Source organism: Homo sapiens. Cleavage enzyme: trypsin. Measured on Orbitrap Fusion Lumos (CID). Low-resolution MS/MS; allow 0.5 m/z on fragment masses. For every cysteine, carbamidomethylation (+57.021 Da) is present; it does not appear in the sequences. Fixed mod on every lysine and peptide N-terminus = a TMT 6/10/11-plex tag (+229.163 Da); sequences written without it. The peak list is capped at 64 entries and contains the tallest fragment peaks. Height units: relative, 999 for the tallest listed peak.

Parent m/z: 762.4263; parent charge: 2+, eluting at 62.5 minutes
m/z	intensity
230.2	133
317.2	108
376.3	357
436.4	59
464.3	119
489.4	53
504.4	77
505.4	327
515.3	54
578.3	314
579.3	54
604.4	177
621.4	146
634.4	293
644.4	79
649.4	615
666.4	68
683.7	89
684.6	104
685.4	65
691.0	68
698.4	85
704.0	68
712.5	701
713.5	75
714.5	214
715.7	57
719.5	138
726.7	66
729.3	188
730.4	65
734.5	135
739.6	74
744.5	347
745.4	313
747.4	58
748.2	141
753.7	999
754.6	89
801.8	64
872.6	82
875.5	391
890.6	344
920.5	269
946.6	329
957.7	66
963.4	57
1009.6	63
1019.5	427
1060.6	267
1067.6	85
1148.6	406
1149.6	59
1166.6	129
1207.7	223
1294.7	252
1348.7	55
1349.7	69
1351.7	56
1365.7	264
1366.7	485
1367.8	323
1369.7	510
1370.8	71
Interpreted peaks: 376.3 (y1); 505.4 (y2); 634.4 (y3); 875.5 (y5); 946.6 (y6); 1060.6 (y7); 1207.7 (y8); 604.4 (y8++); 317.2 (b1); 464.3 (b2); 578.3 (b3); 649.4 (b4); 890.6 (b6); 1019.5 (b7); 1148.6 (b8); 872.6 (b6-H2O); 436.4 (a2); 621.4 (a4); 753.7 (precursor-H2O++); 579.3 (b3 isotope); 1149.6 (b8 isotope)
Call: SFNALQEEK 99%
Mods: only the fixed ones
Molecular formula: C62[13C]8H112N14[15N]2O21
Calculated mass: 1522.8397 Da
Error: -1.1 ppm
Bond coverage: 7 of 8
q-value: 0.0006
Species: Homo sapiens
Neutral mass: 1522.838 Da
Stretches of unproven order: L5-Q6